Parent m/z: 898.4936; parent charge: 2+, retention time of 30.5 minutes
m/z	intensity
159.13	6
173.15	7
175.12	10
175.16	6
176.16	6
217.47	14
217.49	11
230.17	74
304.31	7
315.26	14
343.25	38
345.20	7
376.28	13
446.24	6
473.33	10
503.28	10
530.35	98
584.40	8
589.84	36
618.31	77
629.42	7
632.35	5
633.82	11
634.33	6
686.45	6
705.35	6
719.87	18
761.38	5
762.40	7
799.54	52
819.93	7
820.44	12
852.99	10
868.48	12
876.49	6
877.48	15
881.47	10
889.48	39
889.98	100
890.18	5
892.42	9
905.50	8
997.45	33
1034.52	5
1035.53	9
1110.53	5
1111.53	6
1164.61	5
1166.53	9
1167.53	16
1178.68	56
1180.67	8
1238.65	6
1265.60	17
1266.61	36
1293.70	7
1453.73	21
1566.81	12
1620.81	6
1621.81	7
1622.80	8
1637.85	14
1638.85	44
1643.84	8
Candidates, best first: {"[TMT6plex]-LC[Carbamidomethyl]DSYEIRPGK[TMT6plex]": "99%"}
Mods: a TMT 6/10/11-plex tag on the N-terminus, carbamidomethylation on C2 and a TMT 6/10/11-plex tag on K11; Precursor error: +1.3 ppm; Matched intensity: 61%; Backbone bonds with an ion: 8 of 10; Residues whose order the peaks leave open: Y5-E6, P9-G10
Ion assignments:
* 376.28 = y1
* 530.35 = y3
* 686.45 = y4
* 799.54 = y5
* 1178.68 = y8
* 589.84 = y8^2
* 1293.70 = y9
* 1453.73 = y10
* 343.25 = b1
* 503.28 = b2
* 618.31 = b3
* 705.35 = b4
* 997.45 = b6
* 1110.53 = b7
* 633.82 = b8^2
* 315.26 = a1
* 889.48 = precursor-H2O^2
* 889.98 = precursor-NH3^2
* 230.17 = cleaved tag
* 1111.53 = b7 isotope

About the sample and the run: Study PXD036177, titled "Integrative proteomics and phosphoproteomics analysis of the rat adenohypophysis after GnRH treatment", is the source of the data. The biological source of the sample is Rattus norvegicus. Recorded for this sample: material: adenohypophysis; multiplexed conditions: negative control and GnRH (gonadorelin) treated. The proteins underwent trypsin digestion. The measurements used Q Exactive HF as the mass spectrometer and HCD for fragmentation.